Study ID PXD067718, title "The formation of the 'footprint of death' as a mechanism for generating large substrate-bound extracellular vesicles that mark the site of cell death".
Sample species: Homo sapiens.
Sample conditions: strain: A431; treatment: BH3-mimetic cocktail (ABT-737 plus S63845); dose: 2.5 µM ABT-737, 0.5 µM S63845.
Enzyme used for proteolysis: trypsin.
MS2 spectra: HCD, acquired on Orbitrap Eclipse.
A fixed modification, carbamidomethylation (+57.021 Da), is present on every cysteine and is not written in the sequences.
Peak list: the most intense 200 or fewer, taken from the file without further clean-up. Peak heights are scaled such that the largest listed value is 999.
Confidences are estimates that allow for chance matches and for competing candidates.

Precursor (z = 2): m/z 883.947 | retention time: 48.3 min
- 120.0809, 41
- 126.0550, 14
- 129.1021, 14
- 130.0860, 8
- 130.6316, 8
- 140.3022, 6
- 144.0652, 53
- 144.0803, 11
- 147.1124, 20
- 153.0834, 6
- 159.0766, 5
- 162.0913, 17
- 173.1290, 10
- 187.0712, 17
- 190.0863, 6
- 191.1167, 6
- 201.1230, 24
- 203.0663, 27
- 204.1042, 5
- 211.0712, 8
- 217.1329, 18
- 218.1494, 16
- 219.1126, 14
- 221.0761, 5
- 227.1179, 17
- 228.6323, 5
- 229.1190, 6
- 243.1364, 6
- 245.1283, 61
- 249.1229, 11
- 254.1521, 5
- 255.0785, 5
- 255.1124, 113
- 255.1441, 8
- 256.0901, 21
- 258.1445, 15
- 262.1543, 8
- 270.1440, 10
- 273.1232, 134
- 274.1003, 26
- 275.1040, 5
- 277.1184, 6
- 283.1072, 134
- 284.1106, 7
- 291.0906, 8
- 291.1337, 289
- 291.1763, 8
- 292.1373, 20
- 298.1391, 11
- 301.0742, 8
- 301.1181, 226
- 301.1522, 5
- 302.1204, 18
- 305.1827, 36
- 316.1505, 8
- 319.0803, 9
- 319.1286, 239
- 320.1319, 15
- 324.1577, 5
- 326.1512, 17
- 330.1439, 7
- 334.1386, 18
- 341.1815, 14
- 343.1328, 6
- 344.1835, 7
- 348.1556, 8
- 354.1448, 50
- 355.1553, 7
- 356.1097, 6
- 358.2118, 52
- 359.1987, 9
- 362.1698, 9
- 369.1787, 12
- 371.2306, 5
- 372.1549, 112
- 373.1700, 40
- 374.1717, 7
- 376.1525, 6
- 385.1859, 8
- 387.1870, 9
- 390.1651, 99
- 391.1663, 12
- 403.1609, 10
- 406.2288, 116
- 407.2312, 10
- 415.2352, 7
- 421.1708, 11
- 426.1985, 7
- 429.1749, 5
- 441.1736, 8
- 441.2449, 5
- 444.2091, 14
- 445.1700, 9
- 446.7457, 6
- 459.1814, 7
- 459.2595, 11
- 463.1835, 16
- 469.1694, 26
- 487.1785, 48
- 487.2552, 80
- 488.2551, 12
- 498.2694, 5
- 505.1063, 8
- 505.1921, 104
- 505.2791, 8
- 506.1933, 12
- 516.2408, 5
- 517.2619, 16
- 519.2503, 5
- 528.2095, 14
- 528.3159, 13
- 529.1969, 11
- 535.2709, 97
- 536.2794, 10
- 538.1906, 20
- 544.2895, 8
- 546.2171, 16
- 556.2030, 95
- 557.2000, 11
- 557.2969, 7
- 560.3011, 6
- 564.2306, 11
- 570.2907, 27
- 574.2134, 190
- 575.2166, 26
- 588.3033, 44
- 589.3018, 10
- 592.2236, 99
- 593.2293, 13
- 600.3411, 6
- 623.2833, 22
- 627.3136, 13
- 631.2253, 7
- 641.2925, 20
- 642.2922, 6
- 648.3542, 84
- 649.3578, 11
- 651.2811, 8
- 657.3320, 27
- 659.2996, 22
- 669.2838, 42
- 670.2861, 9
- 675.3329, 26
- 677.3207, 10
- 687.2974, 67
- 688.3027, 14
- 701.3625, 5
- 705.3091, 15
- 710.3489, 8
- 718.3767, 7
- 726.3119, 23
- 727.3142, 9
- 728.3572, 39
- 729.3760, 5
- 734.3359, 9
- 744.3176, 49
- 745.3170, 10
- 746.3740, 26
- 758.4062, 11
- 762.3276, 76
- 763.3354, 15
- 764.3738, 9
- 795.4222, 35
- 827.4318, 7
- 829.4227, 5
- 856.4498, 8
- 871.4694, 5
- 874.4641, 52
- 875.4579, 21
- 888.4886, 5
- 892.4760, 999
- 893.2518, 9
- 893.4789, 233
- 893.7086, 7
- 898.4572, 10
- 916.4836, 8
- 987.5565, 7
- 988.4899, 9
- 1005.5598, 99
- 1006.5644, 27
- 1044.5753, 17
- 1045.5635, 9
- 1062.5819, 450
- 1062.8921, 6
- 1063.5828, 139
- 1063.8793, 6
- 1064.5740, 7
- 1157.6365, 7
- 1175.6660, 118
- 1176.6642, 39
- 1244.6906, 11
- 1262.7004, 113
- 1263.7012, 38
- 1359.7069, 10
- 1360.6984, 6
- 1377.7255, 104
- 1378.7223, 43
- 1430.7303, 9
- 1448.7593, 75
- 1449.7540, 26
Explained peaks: 147.1124 y1 +K; 218.1494 y2 +A; 305.1827 y3 +S; 406.2288 y4 +T; 535.2709 y5 +E; 648.3542 y6 +L; 795.4222 y7 +F; 892.4760 y8 +P; 446.7457 y8^2+; 1005.5598 y9 +I; 1062.5819 y10 +G; 1175.6660 y11 +L; 1262.7004 y12 +S; 1377.7255 y13 +D; 1448.7593 y14 +A; 319.1286 b2 +[Acetyl]-EF; 390.1651 b3 +A; 505.1921 b4 +D; 592.2236 b5 +S; 705.3091 b6 +L; 762.3276 b7 +G; 129.1021 y1-H2O; 130.0860 y1-NH3; 201.1230 y2-NH3; 517.2619 y5-H2O; 874.4641 y8-H2O; 987.5565 y9-H2O; 1044.5753 y10-H2O; 1045.5635 y10-NH3; 1244.6906 y12-H2O; 1359.7069 y13-H2O; 301.1181 b2-H2O; 372.1549 b3-H2O; 487.1785 b4-H2O; 574.2134 b5-H2O; 687.2974 b6-H2O; 744.3176 b7-H2O; 144.0652 a1; 291.1337 a2; 362.1698 a3; 564.2306 a5; 734.3359 a7; 159.0766 SA internal; 187.0712 AD internal; 191.1167 FA-CO internal; 203.0663 DS internal; 217.1329 PF-CO internal; 219.1126 FA internal; 245.1283 PF internal; 256.0901 ADS-H2O internal; 258.1445 SLG internal; 274.1003 ADS internal; 298.1391 DSL-H2O internal; 316.1505 DSL internal; 334.1386 FAD internal; 344.1835 LET internal; 358.2118 IPF internal; 371.2306 SLGI internal; 373.1700 DSLG internal; 387.1870 ADSL internal; 415.2352 GIPF internal; 421.1708 FADS internal; 487.2552 PFLE internal; 588.3033 PFLET internal; 675.3329 PFLETS internal; 120.0809 imm(F); 275.1040 ADS internal isotope; 292.1373 a2 isotope; 302.1204 b2-H2O isotope; 320.1319 b2 isotope; 374.1717 DSLG internal isotope; 391.1663 b3 isotope; 407.2312 y4 isotope; 488.2551 PFLE internal isotope; 506.1933 b4 isotope; 536.2794 y5 isotope; 575.2166 b5-H2O isotope; 589.3018 PFLET internal isotope; 593.2293 b5 isotope; 649.3578 y6 isotope; 688.3027 b6-H2O isotope; 745.3170 b7-H2O isotope; 763.3354 b7 isotope; 893.4789 y8 isotope; 1006.5644 y9 isotope; 1063.5828 y10 isotope; 1176.6642 y11 isotope; 1263.7012 y12 isotope; 1378.7223 y13 isotope; 1449.7540 y14 isotope
Hits:
1. [Acetyl]-EFADSLGIPFLETSAK (0.75)
Precursor neutral mass: 1765.879 Da